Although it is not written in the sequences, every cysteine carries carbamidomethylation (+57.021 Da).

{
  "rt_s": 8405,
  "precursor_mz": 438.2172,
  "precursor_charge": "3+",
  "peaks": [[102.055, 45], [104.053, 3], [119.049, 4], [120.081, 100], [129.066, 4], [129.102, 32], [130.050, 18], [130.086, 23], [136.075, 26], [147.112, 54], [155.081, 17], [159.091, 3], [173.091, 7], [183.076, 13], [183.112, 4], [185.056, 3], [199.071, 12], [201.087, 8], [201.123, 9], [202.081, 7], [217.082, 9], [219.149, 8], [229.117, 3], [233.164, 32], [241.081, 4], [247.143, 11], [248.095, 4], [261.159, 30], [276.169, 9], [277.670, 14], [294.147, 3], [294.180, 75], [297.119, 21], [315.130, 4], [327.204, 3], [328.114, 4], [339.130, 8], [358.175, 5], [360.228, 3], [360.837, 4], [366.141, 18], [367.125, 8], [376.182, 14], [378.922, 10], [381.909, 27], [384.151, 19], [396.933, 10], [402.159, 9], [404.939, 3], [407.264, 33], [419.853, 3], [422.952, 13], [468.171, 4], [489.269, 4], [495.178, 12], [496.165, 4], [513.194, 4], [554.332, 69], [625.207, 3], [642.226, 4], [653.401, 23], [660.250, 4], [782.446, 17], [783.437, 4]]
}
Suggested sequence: EANSEEVFLFK
ID confidence: high
Chemical formula: C60H89N13O20
Monoisotopic mass: 1311.6347 Da
Error: -3.7 ppm
Share of listed intensity explained: 74%
Cleavages seen: 9 of 10
Protein match: Calcium-activated chloride channel regulator 1 (CLCA1, A8K7I4)
Protein positions: 818-828
Neutral mass: 1311.630 Da
Peaks accounted for: 147.112 (y1 +K), 294.180 (y2 +F), 407.264 (y3 +L), 554.332 (y4 +F), 277.670 (y4++), 653.401 (y5 +V), 327.204 (y5++), 782.446 (y6 +E), 201.087 (b2 +EA), 315.130 (b3 +N), 402.159 (b4 +S), 660.250 (b6 +EE), 129.102 (y1-H2O), 130.086 (y1-NH3), 276.169 (y2-H2O), 183.076 (b2-H2O), 297.119 (b3-H2O), 384.151 (b4-H2O), 513.194 (b5-H2O), 102.055 (a1), 173.091 (a2), 199.071 (SE-H2O internal), 201.123 (EV-CO internal), 202.081 (NS internal), 217.082 (SE internal), 219.149 (VF-CO internal), 229.117 (EV internal), 233.164 (FL-CO internal), 247.143 (VF internal), 261.159 (FL internal), 360.228 (VFL internal), 489.269 (EVFL internal), 120.081 (imm. F)

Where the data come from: Material from Homo sapiens was analysed. The sample: material: colorectal tissue, microdissected cells (FFPE); clinical group: normal mucosa. Proteins were digested with trypsin. The fragmentation method was HCD.